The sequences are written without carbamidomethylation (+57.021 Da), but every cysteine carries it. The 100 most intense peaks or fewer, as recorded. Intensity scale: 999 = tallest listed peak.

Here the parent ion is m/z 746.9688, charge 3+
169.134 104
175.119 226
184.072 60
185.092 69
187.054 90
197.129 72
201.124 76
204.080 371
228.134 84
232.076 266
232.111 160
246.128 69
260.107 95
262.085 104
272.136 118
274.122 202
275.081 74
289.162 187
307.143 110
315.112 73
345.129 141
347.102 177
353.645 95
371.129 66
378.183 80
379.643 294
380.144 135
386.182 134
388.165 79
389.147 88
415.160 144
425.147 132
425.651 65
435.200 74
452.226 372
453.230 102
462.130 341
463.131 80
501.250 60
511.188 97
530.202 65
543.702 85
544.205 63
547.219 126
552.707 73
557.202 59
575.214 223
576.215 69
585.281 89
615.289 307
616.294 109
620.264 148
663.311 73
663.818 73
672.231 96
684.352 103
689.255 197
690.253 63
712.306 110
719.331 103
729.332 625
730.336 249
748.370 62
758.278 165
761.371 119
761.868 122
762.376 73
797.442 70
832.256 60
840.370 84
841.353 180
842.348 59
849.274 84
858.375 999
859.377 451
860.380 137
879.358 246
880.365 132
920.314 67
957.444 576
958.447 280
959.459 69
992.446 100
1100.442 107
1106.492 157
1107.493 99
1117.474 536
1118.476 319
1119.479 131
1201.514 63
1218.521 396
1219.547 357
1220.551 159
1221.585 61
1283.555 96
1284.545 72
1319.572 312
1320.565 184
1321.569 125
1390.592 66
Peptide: CADDLNCATTCVENYYNR - 99%
Mods: only the fixed ones
Monoisotopic mass: 2237.8776 Da
Precursor mass error: +3.1 ppm
Share of listed intensity explained: 64%
Bond coverage: 15 of 17
Neutral mass: 2237.885 Da
Residues whose order the peaks leave open: C1-A2, C7-A8
Labelled peaks: 175.119 (y1), 204.080 (a2), 228.134 (internal LN), 232.076 (b2), 232.111 (internal CV-CO), 260.107 (internal CV), 262.085 (internal TC), 272.136 (y2-NH3), 275.081 (internal NC), 289.162 (y2), 347.102 (b3), 388.165 (internal LNC), 389.147 (internal CVE), 435.200 (y3-NH3), 452.226 (y3), 453.230 (y3 isotope), 462.130 (b4), 463.131 (b4 isotope), 547.219 (a5), 557.202 (b5-H2O), 575.214 (b5), 576.215 (b5 isotope), 615.289 (y4), 616.294 (y4 isotope), 672.231 (b6-NH3), 689.255 (b6), 690.253 (b6 isotope), 712.306 (y5-NH3), 729.332 (y5), 730.336 (y5 isotope), 832.256 (b7-NH3), 840.370 (y6-H2O), 841.353 (y6-NH3), 858.375 (y6), 859.377 (y6 isotope), 860.380 (y6 2nd isotope), 957.444 (y7), 958.447 (y7 isotope), 959.459 (y7 2nd isotope), 1100.442 (y8-NH3), 1117.474 (y8), 1118.476 (y8 isotope), 1119.479 (y8 2nd isotope), 1218.521 (y9), 1319.572 (y10), 1320.565 (y10 isotope), 1321.569 (y10 2nd isotope)

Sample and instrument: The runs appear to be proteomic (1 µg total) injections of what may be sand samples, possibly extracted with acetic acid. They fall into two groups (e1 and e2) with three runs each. The digest was prepared with trypsin. Peptide fragmentation: HCD.